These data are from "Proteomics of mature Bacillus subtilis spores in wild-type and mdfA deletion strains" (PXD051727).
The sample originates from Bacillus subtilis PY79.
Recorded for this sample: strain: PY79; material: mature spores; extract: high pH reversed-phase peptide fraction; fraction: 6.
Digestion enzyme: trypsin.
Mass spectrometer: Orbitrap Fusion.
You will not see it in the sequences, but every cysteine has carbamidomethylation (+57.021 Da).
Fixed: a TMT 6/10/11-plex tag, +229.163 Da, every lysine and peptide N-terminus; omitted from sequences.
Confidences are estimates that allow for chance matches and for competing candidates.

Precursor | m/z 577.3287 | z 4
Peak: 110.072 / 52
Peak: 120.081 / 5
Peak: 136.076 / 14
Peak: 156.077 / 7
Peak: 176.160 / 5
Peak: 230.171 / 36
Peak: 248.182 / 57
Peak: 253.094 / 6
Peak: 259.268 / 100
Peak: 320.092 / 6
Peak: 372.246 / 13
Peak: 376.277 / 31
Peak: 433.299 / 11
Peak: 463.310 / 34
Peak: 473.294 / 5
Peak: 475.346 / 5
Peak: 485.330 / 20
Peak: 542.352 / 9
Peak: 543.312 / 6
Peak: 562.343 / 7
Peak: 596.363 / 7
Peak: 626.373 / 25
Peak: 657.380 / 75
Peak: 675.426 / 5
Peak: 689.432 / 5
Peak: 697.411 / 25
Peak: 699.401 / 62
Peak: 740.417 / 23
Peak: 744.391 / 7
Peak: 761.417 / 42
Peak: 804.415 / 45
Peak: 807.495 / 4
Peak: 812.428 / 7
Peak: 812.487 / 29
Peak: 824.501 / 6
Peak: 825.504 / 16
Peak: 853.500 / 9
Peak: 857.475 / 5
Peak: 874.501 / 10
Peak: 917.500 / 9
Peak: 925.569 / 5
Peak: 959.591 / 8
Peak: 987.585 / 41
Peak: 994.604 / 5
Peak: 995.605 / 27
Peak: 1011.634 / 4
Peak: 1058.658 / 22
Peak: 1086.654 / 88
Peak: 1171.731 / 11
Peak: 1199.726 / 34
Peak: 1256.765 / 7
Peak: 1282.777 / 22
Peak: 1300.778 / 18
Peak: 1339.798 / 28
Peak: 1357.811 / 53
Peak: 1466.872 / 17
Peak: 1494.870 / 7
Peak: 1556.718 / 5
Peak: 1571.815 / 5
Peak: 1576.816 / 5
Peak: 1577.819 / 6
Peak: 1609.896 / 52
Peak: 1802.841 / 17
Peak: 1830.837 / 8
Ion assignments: Imm-H 110.072 | Imm-Y 136.076 | whole tag 230.171 | HD internal 253.094 | y1 376.277 | y2 463.310 | y3 626.373 | y4 697.411 | b4-NH3 744.391 | b4 761.417 | b5-NH3 857.475 | b5 874.501 | a6 959.591 | b6 987.585 | a7 1058.658 | b7 1086.654 | b9-H2O 1282.777 | b9 1300.778 | b10-H2O 1339.798 | b10 1357.811 | a11 1466.872 | b11 1494.870 | b12 1609.896
Top candidate: YRPDILVITGHDAYSK (0.99)
Modified residues: only the fixed ones
Calculated mass: 2305.2836 Da
Error: +0.9 ppm
Protein match: Sporulation-specific protease YabG (yabG, P37548)
Location: 156-171
Organism: Bacillus subtilis
Order not shown by the fragments: Y1-D4, I8-T9